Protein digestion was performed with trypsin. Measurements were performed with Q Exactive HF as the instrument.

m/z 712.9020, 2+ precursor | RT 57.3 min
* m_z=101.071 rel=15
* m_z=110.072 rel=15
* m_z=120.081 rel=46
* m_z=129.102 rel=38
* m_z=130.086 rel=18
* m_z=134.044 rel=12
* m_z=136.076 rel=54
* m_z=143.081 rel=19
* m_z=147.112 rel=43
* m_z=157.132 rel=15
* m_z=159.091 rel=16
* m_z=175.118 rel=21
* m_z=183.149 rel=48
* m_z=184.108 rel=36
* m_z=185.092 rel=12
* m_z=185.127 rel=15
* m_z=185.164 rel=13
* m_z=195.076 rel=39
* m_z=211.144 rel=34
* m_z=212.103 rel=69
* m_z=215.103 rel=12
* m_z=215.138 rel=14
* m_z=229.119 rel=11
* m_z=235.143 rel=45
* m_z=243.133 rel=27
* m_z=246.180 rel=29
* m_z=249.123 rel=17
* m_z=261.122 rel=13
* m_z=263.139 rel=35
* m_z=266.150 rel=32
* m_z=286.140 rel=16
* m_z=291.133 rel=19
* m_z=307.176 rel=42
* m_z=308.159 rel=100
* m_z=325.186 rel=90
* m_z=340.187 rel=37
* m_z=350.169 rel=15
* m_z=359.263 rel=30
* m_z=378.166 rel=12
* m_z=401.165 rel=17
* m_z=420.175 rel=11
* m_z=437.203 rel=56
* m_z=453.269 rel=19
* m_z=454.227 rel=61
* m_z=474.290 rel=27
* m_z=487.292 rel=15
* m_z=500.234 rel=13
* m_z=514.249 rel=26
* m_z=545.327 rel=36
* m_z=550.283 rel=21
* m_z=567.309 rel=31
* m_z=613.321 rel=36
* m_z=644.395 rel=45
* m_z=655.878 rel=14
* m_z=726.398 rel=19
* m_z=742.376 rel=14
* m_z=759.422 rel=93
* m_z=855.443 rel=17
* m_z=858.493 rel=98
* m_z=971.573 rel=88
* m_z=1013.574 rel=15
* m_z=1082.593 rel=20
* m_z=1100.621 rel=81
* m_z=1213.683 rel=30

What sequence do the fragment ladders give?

Converting the precursor at m/z 712.9020 (2+) to neutral mass gives 1423.789 Da.

y ladder, starting at 19.018 for water plus a proton, read from the C-terminus:
y1 147.112: +128.094 = K
y2 246.180: +99.068 = V
y3 359.263: +113.083 = L/I
y4 474.290: +115.027 = D
y5 545.327: +71.037 = A
y6 644.395: +99.068 = V
y7 759.422: +115.027 = D
y8 858.493: +99.071 = V
y9 971.573: +113.080 = L/I
y10 1100.621: +129.048 = E
Remaining mass between the last y ion and MH+: 324.18 = a gap of unknown composition

b series, N-terminal end first, starting from the mass of a proton (1.007):
b2 212.103: +211.096 = a gap consistent with N + P
b3 325.186: +113.083 = L/I
b4 454.227: +129.041 = E
b5 567.309: +113.082 = L/I

Sequence with mass gaps: {211.096}LELVDVADLVK. L = Leu or Ile.

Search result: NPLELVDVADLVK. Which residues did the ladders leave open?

NP weighs 211.096, for the gap of 211.096.
The peptide's calculated mass is 1423.792 Da.

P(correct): 0.99
Assignments:
| m/z | ion |
|---|---|
| 129.102 | y1-H2O |
| 130.086 | y1-NH3 |
| 147.112 | y1 |
| 183.149 | int(PL-CO) |
| 184.108 | a2 |
| 195.076 | b2-NH3 |
| 211.144 | int(PL) |
| 212.103 | b2 |
| 215.103 | int(VD) |
| 215.138 | int(LE-CO) |
| 229.119 | int(DL) |
| 243.133 | int(LE) |
| 246.180 | y2 |
| 286.140 | int(DVA) |
| 307.176 | b3-H2O |
| 308.159 | b3-NH3 |
| 325.186 | b3 |
| 340.187 | int(PLE) |
| 359.263 | y3 |
| 401.165 | int(DVAD) |
| 437.203 | b4-NH3 |
| 453.269 | int(PLEL) |
| 454.227 | b4 |
| 474.290 | y4 |
| 545.327 | y5 |
| 550.283 | b5-NH3 |
| 567.309 | b5 |
| 644.395 | y6 |
| 655.878 | y12++ |
| 759.422 | y7 |
| 858.493 | y8 |
| 971.573 | y9 |
| 1100.621 | y10 |